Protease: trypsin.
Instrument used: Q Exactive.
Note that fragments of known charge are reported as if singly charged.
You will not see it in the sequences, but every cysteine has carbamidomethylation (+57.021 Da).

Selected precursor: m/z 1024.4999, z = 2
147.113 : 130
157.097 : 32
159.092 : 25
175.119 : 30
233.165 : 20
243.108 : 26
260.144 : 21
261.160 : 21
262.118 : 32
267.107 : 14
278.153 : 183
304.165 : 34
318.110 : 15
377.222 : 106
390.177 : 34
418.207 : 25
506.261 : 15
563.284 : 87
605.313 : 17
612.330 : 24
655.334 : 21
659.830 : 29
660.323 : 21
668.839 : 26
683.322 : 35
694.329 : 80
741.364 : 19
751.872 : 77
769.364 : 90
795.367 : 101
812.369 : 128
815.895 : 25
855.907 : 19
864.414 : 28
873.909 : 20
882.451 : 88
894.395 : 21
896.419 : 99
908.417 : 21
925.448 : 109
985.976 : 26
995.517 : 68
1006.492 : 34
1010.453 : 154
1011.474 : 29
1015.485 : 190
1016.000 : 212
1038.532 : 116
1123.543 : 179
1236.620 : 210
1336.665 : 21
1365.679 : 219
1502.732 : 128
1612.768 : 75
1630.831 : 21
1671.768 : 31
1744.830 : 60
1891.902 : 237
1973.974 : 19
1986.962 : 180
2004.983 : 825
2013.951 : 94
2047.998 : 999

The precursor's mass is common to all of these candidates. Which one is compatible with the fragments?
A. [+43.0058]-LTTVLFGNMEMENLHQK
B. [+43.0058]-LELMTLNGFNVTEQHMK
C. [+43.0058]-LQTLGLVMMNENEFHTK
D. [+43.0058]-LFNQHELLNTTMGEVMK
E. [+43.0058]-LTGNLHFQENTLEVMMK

D fits best. Count of matched b and y ions: 3 for A, 4 for B, 3 for C, 25 for D and 4 for E.

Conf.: highly likely
Peak assignments: 2047.998 -> parent, 1891.902 -> y16, 1365.679 -> y12, 1016.000 -> parent-17(2+), 1236.620 -> y11, 1015.485 -> parent-18(2+), 278.153 -> y2, 1123.543 -> y10, 1010.453 -> y9, 147.113 -> y1, 1502.732 -> y13, 812.369 -> b6, 1038.532 -> b8, 925.448 -> b7, 377.222 -> y3, 795.367 -> y7, 896.419 -> y8, 563.284 -> y5, 694.329 -> y6, 751.872 -> y13(2+), 1612.768 -> y14-18, 1744.830 -> y15, 683.322 -> b5, 390.177 -> FNQ internal, 304.165 -> b2, 262.118 -> FN internal, 157.097 -> b1, 1671.768 -> b14, 864.414 -> y15-17(2+), 243.108 -> NQ internal, 668.839 -> b11-18(2+), 418.207 -> b3, 815.895 -> y14(2+), 908.417 -> b7-17, 1336.665 -> b11-18, 260.144 -> y2-18, 318.110 -> MGE internal, 506.261 -> y4, 267.107 -> HE internal